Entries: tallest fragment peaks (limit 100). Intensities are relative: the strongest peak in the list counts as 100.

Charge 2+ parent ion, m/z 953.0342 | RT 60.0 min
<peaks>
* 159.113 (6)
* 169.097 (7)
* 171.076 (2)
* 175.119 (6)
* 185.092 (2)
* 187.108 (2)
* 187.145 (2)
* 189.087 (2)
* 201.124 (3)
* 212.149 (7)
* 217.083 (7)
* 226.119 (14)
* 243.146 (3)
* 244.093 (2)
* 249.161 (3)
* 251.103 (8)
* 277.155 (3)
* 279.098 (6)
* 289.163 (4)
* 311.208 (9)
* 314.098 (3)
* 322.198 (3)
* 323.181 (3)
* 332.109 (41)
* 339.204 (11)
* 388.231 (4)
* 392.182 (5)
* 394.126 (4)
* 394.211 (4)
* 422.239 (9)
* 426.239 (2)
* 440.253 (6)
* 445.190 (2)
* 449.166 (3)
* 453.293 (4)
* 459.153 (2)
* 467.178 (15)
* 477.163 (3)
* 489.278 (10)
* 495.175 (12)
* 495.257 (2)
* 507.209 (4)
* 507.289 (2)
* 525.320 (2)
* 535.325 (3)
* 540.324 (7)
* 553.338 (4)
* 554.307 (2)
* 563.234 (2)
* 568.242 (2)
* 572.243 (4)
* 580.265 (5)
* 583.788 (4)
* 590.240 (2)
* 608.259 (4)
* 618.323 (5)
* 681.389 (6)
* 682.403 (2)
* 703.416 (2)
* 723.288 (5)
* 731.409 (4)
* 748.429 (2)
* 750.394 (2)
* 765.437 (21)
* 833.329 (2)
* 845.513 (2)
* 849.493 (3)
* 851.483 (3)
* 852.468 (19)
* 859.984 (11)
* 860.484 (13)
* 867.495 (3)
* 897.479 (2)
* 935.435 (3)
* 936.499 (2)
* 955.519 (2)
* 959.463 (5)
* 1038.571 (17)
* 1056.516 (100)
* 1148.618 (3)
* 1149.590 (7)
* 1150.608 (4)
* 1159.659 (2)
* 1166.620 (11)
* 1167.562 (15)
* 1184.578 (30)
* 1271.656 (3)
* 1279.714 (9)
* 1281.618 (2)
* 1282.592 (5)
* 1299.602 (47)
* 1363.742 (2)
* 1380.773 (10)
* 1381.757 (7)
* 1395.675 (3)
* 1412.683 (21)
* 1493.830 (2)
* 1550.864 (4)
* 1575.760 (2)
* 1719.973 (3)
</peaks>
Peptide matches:
* SVPAGLTLQSVSPQSLQGK(+8.01) 0.99
Mods: a heavy SILAC label on K19
Elemental formula: C76[13C]6H141N21[15N]2O28
Explained intensity: 30%
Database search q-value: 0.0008
From protein: Pleckstrin homology domain-containing family A member 5 (PLEKHA5, Q9HAU0)
Protein's organism: Homo sapiens
Neutral mass: 1904.054 Da
Order not fixed by the main ion series: S1-V2, P3-A4, S10-V11, P13-Q14, L16-Q17, G18-K19
Peak identities:
* 159.113 = a_2
* 169.097 = b_2-H2O
* 187.108 = b_2
* 212.149 = y_2
* 226.119 = int(PAG)
* 322.198 = y_3-H2O
* 323.181 = y_3-NH3
* 339.204 = int(PAGL)
* 394.211 = b_5-H2O
* 440.253 = int(PAGLT)
* 453.293 = y_4
* 507.289 = b_6-H2O
* 540.324 = y_5
* 553.338 = int(PAGLTL)
* 765.437 = y_7
* 849.493 = b_9-H2O
* 852.468 = y_8
* 859.984 = y_17++
* 860.484 = y_17++ 13C
* 867.495 = b_9
* 1038.571 = y_10
* 1148.618 = y_11-H2O
* 1149.590 = y_11-NH3
* 1166.620 = y_11
* 1279.714 = y_12
* 1363.742 = y_13-NH3
* 1380.773 = y_13
* 1493.830 = y_14
* 1550.864 = y_15

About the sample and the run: Source organism: Homo sapiens. The sample: strain: HAP1; material: cells; dose: 5 µM; time: 4 hours; extract: diGly (ubiquitin remnant) peptide enrichment. The digesting enzyme was trypsin. The instrument in this experiment was Q Exactive Plus; ions were fragmented by HCD.